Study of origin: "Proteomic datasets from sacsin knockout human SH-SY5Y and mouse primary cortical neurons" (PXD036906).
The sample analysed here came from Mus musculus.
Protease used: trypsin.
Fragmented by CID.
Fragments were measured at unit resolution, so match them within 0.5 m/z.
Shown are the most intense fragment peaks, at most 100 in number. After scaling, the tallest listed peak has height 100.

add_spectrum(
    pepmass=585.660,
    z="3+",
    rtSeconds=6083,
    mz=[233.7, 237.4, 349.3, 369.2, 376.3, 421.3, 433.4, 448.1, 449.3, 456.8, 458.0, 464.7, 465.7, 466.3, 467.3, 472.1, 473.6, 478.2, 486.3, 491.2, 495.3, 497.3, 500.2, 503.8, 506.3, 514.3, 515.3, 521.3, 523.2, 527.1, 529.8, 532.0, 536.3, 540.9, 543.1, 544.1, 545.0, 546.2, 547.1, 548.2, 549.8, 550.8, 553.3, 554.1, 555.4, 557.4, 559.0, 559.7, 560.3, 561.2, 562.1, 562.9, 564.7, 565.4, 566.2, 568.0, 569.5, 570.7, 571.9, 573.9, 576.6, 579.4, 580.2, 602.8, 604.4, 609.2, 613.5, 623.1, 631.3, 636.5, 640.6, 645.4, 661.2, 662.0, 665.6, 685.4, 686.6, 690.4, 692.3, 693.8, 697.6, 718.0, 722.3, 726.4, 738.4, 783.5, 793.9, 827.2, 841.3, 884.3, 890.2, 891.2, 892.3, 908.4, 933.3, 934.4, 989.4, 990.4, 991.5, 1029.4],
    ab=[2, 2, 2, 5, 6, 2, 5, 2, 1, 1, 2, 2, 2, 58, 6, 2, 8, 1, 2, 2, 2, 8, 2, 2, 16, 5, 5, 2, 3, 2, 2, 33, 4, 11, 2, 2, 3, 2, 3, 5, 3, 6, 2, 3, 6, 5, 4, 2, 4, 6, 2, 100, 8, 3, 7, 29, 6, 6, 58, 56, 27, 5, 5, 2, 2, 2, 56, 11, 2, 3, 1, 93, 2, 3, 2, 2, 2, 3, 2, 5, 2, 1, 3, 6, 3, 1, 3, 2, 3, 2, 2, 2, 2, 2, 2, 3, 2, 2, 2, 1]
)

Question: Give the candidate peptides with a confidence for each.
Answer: [TMT6plex]-EGGSPALSTLFPPPR
Probability: 99%
Runners-up: -

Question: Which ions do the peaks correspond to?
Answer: y3 at 369.2, y4 at 466.3, y4 M+1 at 467.3, b3 at 473.6, b9-H2O^2 at 506.3, y9^2 at 514.3, y10-H2O^2 at 540.9, y10^2 at 549.8, b4 at 560.3, b10-H2O^2 at 562.9, b10^2 at 571.9, y5 at 613.5, b11^2 at 645.4, y6 at 726.4

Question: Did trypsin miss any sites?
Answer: None present.

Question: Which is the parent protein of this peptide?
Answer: Solute carrier family 12 member 9 (Slc12a9, Q99MR3), residues 656 to 670.